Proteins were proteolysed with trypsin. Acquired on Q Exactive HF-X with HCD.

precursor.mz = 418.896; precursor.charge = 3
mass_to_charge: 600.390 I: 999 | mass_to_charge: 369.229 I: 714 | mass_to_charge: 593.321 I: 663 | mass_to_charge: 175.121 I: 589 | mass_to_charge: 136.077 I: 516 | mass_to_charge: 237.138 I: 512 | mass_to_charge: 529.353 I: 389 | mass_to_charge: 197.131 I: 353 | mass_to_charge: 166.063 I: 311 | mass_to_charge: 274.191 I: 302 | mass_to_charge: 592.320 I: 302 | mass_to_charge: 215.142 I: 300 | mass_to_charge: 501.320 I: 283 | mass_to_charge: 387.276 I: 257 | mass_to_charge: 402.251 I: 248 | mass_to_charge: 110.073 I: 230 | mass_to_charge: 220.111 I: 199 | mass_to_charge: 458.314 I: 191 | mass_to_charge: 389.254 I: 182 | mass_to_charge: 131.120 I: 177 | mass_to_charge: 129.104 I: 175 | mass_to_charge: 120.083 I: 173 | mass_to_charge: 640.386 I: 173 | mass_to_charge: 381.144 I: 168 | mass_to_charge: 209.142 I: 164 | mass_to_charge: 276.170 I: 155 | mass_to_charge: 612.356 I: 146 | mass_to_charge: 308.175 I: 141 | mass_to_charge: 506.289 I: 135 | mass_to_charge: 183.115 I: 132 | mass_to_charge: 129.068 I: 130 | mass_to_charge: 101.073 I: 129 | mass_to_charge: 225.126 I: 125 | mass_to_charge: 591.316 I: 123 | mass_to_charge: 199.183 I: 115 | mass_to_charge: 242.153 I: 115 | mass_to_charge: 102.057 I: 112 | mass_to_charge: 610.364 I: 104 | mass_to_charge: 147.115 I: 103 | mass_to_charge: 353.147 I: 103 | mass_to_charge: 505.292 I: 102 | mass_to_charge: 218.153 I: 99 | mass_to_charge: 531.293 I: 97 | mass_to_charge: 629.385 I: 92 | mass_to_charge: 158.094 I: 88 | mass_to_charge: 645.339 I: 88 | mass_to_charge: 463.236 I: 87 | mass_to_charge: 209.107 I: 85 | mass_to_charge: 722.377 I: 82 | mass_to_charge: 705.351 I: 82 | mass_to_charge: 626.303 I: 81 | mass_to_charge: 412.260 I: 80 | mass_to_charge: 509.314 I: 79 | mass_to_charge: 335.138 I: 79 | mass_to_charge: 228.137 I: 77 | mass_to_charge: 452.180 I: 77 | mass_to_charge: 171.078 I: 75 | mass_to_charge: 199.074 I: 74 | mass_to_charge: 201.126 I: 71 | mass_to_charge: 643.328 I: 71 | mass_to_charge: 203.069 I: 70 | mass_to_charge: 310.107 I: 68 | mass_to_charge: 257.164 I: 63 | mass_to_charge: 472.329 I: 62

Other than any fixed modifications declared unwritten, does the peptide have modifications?
No modifications to list.

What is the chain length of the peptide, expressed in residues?
10 residues long.

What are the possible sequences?
KYNGYQVQVR - firm

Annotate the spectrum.
y1 = 175.12; Y immonium = 136.08; y2 = 274.19; y4 = 501.32; y3 = 402.25; y5-NH3 = 612.36; Q immonium = 101.07; y5 = 629.39; y1-NH3 = 158.09; b4 = 463.24; b5 = 626.30; internal YNG = 335.14; y2-NH3 = 257.16

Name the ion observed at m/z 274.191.
m/z 274.191 is y2: the last 2 residues (VR), charge 1+.

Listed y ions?
y1, y2, y3, y4 and y5.

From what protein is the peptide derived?
dextransucrase (KIJ07_01180, A0ABS7V231, Leuconostoc gelidum), residues 1358 to 1367.